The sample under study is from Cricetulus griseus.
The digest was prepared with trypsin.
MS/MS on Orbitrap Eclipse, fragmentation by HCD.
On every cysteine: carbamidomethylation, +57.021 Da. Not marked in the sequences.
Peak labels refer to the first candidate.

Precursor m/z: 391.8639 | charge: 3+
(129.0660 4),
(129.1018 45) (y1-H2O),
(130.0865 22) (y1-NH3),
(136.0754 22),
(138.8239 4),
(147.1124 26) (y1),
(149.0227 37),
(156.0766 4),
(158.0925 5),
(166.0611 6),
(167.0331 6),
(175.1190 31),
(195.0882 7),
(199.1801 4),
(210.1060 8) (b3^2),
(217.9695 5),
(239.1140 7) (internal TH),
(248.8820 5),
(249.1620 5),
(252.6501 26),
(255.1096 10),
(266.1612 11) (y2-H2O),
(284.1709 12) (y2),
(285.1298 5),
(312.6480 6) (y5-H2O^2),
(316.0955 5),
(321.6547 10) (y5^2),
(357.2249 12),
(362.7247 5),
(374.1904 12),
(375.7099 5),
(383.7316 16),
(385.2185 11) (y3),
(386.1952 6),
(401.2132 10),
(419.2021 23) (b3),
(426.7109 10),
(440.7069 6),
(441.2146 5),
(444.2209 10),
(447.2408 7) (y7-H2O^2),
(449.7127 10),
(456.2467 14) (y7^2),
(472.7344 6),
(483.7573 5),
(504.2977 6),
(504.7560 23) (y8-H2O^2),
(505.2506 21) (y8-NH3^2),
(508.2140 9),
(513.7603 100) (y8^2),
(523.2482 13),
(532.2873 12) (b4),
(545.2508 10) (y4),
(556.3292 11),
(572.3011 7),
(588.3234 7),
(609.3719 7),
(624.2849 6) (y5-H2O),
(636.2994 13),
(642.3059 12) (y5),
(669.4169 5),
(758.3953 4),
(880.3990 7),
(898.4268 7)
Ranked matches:
1. FDRLPCTHK (99%)
Calculated monoisotopic mass: 1172.5761 Da; Error: -5.3 ppm; Matched intensity: 49%; Backbone bonds with an ion: 8 of 8